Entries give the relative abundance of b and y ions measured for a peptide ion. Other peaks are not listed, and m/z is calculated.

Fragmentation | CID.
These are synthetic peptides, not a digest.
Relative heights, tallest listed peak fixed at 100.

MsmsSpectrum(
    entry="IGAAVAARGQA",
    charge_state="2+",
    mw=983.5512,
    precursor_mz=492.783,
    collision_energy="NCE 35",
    moz=np.array([171.113,242.150,275.135,313.187,336.693,372.212,384.230,407.730,412.255,431.236,436.241,448.259,483.293,502.273,554.330,573.310,672.379,710.431,743.416,767.452,814.453,871.474]),
    ab=np.array([6.0,11.0,8.0,17.0,1.0,1.0,22.0,12.0,55.0,14.0,4.0,53.0,36.0,37.0,6.0,100.0,42.0,25.0,16.0,3.0,9.0,5.0]),
    ann=["b2","b3","y3","b4","y7^2+","y8^2+","b9^2+","y9^2+","b5","y4","y10^2+","b10^2+","b6","y5","b7","y6","y7","b8","y8","b9","y9","y10"]
)

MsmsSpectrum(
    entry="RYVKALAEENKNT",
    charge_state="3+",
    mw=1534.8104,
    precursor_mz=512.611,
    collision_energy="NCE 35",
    moz=np.array([234.108,309.690,366.232,367.669,401.750,403.188,419.240,459.730,466.272,476.246,495.249,530.793,547.335,587.814,605.289,618.372,651.862,690.362,708.883,731.456,734.332,802.493,805.369,918.453]),
    ab=np.array([5.0,3.3,20.0,3.3,6.7,3.3,10.0,3.3,8.3,10.0,28.3,5.0,18.3,11.7,6.7,8.3,100.0,3.3,31.7,3.3,8.3,1.7,13.3,1.7]),
    ann=["y2","b5^2+","b6^2+","y6^2+","b7^2+","y7^2+","b3","y8^2+","b8^2+","y4","y9^2+","b9^2+","b4","b10^2+","y5","b5","b11^2+","y12^2+","b12^2+","b6","y6","b7","y7","y8"]
)

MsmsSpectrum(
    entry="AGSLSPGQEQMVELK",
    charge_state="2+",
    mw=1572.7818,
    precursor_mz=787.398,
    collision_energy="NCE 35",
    moz=np.array([260.197,329.182,389.239,416.214,488.308,579.795,619.348,623.311,679.853,698.347,723.369,747.407,827.389,876.450,955.448,1004.508,1061.530,1086.488,1158.582,1185.557,1245.614,1314.599,1427.683]),
    ab=np.array([2.0,1.0,4.0,9.0,3.0,27.0,3.0,20.0,3.0,2.0,4.0,3.0,1.0,5.0,1.0,2.0,5.0,2.0,100.0,6.0,19.0,4.0,2.0]),
    ann=["y2","b4","y3","b5","y4","y10^2+","y5","y11^2+","y12^2+","b8","y13^2+","y6","b9","y7","b10","y8","y9","b11","y10","b12","y11","b13","b14"]
)

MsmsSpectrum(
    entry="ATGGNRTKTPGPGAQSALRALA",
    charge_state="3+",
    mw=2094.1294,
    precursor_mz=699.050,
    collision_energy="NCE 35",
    moz=np.array([393.714,430.277,444.238,450.767,492.765,521.275,527.804,543.361,556.315,557.279,569.802,598.313,604.841,614.398,633.831,655.365,658.327,701.430,719.412,741.376,769.936,776.895,786.422,829.489,833.437,847.987,887.469,900.526,905.008,911.488,933.519,947.006,957.548,962.030,1003.548,1012.553,1041.544,1054.600,1111.622,1208.675,1309.722]),
    ab=np.array([2.0,9.0,14.0,1.0,2.0,4.0,57.0,14.0,9.0,9.0,4.0,8.0,100.0,24.0,16.0,34.0,11.0,5.0,2.0,8.0,5.0,9.0,42.0,37.0,4.0,3.0,47.0,19.0,4.0,4.0,4.0,5.0,17.0,38.0,2.0,3.0,19.0,19.0,14.0,15.0,2.0]),
    ann=["b8^2+","y4","b9^2+","y9^2+","b10^2+","b11^2+","y11^2+","y5","y12^2+","b6","b12^2+","b13^2+","y13^2+","y6","b14^2+","y14^2+","b7","y7","y15^2+","b16^2+","y16^2+","b17^2+","b8","y8","b18^2+","y17^2+","b9","y9","y18^2+","b19^2+","y19^2+","b20^2+","y10","y20^2+","b21^2+","y21^2+","b11","y11","y12","y13","y14"]
)

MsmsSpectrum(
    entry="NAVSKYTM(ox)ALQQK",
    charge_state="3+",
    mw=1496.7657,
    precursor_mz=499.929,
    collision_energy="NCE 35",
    moz=np.array([147.113,186.087,202.119,258.661,275.171,285.156,294.179,332.177,367.697,372.188,382.701,403.230,418.221,456.218,491.737,500.283,516.314,548.279,563.800,587.351,607.316,612.308,656.850,663.346,676.337,692.369,734.387,764.394,835.434,911.429,982.466,998.498,1095.550]),
    ab=np.array([4.0,2.0,1.0,21.0,14.0,1.0,6.0,2.0,34.0,3.0,6.0,44.0,65.0,53.0,37.0,3.0,52.0,25.0,5.0,100.0,8.0,27.0,39.0,26.0,22.0,22.0,32.0,10.0,6.0,3.0,3.0,6.0,2.0]),
    ann=["y1","b2","y3^2+","y4^2+","y2","b3","y5^2+","b6^2+","y6^2+","b4","b7^2+","y3","y7^2+","b8^2+","b9^2+","b5","y4","b10^2+","y9^2+","y5","y10^2+","b11^2+","y11^2+","b6","b12^2+","y12^2+","y6","b7","y7","b8","b9","y8","b10"]
)

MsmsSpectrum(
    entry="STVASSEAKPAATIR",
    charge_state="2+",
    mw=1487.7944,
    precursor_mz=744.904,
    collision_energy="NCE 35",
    moz=np.array([288.155,359.193,389.251,414.259,446.225,460.288,479.746,515.264,522.296,531.325,533.257,565.812,601.307,628.378,650.865,662.299,701.388,733.336,756.473,827.510,861.431,956.552,958.484,1029.521,1043.584,1100.558,1130.616,1201.654,1314.690]),
    ab=np.array([4.0,4.0,3.0,2.0,4.0,3.0,2.0,3.0,3.0,5.0,1.0,12.0,21.0,100.0,22.0,6.0,4.0,3.0,26.0,43.0,3.0,19.0,8.0,3.0,23.0,2.0,21.0,9.0,2.0]),
    ann=["b3","b4","y3","y8^2+","b5","y4","b10^2+","b11^2+","y10^2+","y5","b6","y11^2+","b13^2+","y6","y13^2+","b7","y14^2+","b8","y7","y8","b9","y9","b10","b11","y10","b12","y11","y12","b14"]
)

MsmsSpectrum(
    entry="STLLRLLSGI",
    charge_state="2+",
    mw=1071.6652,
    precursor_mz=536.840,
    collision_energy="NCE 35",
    moz=np.array([189.087,276.155,302.171,389.239,415.255,442.782,471.293,493.324,502.324,571.356,658.425,684.440,771.509,797.524,884.556,941.578]),
    ab=np.array([12.0,36.0,3.0,7.0,4.0,18.0,10.0,4.0,9.0,7.0,10.0,7.0,11.0,100.0,42.0,9.0]),
    ann=["b2","y3","b3","y4","b4","b8^2+","b9^2+","y9^2+","y5","b5","y6","b6","y7","b7","b8","b9"]
)

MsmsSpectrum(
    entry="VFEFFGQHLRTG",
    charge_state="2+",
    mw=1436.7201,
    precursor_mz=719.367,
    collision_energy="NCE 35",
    moz=np.array([247.144,333.188,356.198,376.187,384.709,446.272,458.243,496.735,523.255,531.778,553.277,583.331,596.299,631.327,669.833,670.324,681.851,711.390,727.345,768.411,855.404,915.480,992.462,1062.548,1105.547,1191.591]),
    ab=np.array([11.0,25.0,1.0,14.0,3.0,30.0,10.0,3.0,18.0,40.0,4.0,50.0,100.0,71.0,32.0,40.0,25.0,35.0,1.0,89.0,9.0,60.0,26.0,34.0,33.0,21.0]),
    ann=["b2","y3","y6^2+","b3","y7^2+","y4","y8^2+","b8^2+","b4","y9^2+","b9^2+","y5","y10^2+","b10^2+","y11^2+","b5","b11^2+","y6","b6","y7","b7","y8","b8","y9","b9","y10"]
)

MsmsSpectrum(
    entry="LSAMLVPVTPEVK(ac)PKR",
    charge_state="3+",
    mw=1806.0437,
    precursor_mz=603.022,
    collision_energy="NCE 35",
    moz=np.array([201.123,272.160,400.267,403.201,448.272,498.795,516.285,548.330,570.372,596.856,615.353,646.390,669.441,702.932,704.399,768.453,798.483,803.971,811.475,847.487,895.536,996.584]),
    ab=np.array([4.0,5.0,2.0,10.0,8.0,15.0,18.0,2.0,5.0,100.0,19.0,58.0,1.0,39.0,1.0,36.0,4.0,65.0,1.0,14.0,11.0,2.0]),
    ann=["b2","b3","y3","b4","y7^2+","y8^2+","b5","y9^2+","y4","y10^2+","b6","y11^2+","y5","y12^2+","b13^2+","y13^2+","y6","y14^2+","b8","y15^2+","y7","y8"]
)

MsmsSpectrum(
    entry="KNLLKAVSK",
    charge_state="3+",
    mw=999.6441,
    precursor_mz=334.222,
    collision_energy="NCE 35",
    moz=np.array([147.113,202.629,234.145,235.160,243.145,266.676,299.208,323.218,356.229,379.760,384.261,404.250,427.777,436.782,469.313,532.345,597.408,645.429]),
    ab=np.array([10.8,27.0,27.0,5.4,2.7,8.1,5.4,100.0,8.1,18.9,8.1,59.5,43.2,94.6,16.2,10.8,5.4,5.4]),
    ann=["y1","y4^2+","y2","b4^2+","b2","y5^2+","b5^2+","y6^2+","b3","y7^2+","b7^2+","y4","b8^2+","y8^2+","b4","y5","b5","y6"]
)

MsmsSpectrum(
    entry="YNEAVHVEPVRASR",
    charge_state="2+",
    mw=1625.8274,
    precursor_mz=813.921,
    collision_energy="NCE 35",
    moz=np.array([262.151,278.114,333.188,407.156,407.730,478.193,489.289,525.794,575.328,577.262,588.358,610.847,647.831,675.368,683.349,685.410,714.321,726.865,732.389,913.521,942.432,1039.484,1050.580,1138.553,1149.649,1294.654,1365.691,1452.723]),
    ab=np.array([2.0,7.0,8.0,9.0,2.0,11.0,3.0,27.0,13.0,8.0,2.0,100.0,3.0,17.0,2.0,72.0,39.0,3.0,7.0,15.0,54.0,2.0,19.0,3.0,3.0,8.0,3.0,12.0]),
    ann=["y2","b2","y3","b3","y7^2+","b4","y4","y9^2+","y10^2+","b5","y5","y11^2+","b11^2+","y12^2+","b12^2+","y6","b6","b13^2+","y13^2+","y8","b8","b9","y9","b10","y10","b11","b12","b13"]
)

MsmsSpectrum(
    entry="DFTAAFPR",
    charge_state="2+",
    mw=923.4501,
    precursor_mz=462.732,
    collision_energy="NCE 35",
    moz=np.array([175.119,263.103,272.172,331.685,364.150,405.219,419.240,435.187,490.277,506.225,561.314,653.293,662.362,750.346]),
    ab=np.array([2.0,31.0,33.0,13.0,37.0,2.0,88.0,27.0,100.0,50.0,62.0,21.0,95.0,2.0]),
    ann=["y1","b2","y2","y6^2+","b3","y7^2+","y3","b4","y4","b5","y5","b6","y6","b7"]
)

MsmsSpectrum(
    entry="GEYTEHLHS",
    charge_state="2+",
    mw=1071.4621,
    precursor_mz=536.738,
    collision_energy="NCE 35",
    moz=np.array([187.071,243.109,247.130,350.135,356.193,362.175,415.688,443.706,451.182,484.217,493.252,508.228,580.225,622.294,717.284,723.342,830.368,886.405]),
    ab=np.array([8.0,8.0,4.0,11.0,11.0,4.0,3.0,100.0,11.0,94.0,65.0,11.0,4.0,17.0,13.0,38.0,13.0,25.0]),
    ann=["b2","y2","y4^2+","b3","y3","y6^2+","b7^2+","y7^2+","b4","b8^2+","y4","y8^2+","b5","y5","b6","y6","b7","y7"]
)